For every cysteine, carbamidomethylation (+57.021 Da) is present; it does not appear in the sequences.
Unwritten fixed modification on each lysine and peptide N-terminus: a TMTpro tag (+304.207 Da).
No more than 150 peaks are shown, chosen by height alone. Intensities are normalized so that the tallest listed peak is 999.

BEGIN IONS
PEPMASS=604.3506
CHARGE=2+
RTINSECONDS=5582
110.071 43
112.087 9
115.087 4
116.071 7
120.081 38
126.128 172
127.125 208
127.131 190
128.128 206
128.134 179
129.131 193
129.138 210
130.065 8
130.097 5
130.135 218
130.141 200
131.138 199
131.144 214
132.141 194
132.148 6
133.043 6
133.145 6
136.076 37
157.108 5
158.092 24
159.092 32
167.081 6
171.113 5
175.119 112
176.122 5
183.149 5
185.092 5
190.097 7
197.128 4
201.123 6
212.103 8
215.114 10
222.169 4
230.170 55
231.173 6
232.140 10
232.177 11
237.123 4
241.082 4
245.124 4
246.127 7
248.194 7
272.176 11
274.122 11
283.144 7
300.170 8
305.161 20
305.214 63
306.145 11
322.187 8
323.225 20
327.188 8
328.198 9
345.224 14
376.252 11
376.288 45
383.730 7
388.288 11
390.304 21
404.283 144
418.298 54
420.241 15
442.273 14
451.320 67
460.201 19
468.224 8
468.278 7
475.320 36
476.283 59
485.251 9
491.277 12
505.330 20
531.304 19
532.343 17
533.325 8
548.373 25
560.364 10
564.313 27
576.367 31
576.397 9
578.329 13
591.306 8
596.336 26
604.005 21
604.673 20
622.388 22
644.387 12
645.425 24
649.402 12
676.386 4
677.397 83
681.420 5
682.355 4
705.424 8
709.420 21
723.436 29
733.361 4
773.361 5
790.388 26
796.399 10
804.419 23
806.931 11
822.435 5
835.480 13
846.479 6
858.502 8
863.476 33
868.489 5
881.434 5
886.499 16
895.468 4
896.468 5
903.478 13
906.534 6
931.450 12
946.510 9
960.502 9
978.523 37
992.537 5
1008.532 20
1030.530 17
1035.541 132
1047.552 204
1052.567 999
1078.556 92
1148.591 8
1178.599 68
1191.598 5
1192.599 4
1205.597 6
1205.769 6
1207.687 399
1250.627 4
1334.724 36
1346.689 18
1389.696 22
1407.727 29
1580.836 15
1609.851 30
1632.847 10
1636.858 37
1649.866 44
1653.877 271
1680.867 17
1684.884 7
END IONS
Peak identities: y_1 at 175.119, y_2 at 232.140, y_3 at 345.224, y_4 at 531.304, y_5 at 644.387, y_6 at 804.419, b_1 at 404.283, b_2 at 564.313, b_3 at 677.397, b_4 at 863.476, y_1-H2O at 157.108, y_1-NH3 at 158.092, y_2-NH3 at 215.114, y_3-NH3 at 328.198, a_1 at 376.288, a_3 at 649.402, a_4 at 835.480, p at 1207.687, imm(R-NH3) at 112.087, imm(C(cam)) at 133.043, imm(W) at 159.092, tag ion at 305.214, reporter at 126.128, reporter at 127.125, reporter at 127.131, reporter at 128.128, reporter at 128.134, reporter at 129.131, reporter at 129.138, reporter at 130.135, reporter at 130.141, reporter at 131.138, reporter at 131.144, reporter at 132.141, reporter at 132.148, reporter at 133.145, y_1 iso1 at 176.122
Peptide call: VCLWIGR, good
PTMs: only the fixed ones; Chemical formula: C49[13C]7H91N13[15N]2O12S; Monoisotopic mass: 1206.6868 Da; Protein: Prolow-density lipoprotein receptor-related protein 1 (Lrp1, Q91ZX7); Observed mass: 1206.687 Da; Residues the ladder does not order: none

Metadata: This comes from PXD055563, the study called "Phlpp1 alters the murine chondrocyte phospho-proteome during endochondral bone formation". This sample is of Mus musculus origin. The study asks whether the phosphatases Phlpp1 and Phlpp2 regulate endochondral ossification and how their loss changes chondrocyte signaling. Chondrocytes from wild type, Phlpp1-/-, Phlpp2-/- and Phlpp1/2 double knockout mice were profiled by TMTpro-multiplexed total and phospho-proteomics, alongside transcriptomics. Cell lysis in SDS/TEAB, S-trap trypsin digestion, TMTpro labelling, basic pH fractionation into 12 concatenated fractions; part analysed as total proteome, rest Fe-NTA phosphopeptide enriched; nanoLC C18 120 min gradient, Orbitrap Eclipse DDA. Peptides were produced with trypsin as the protease.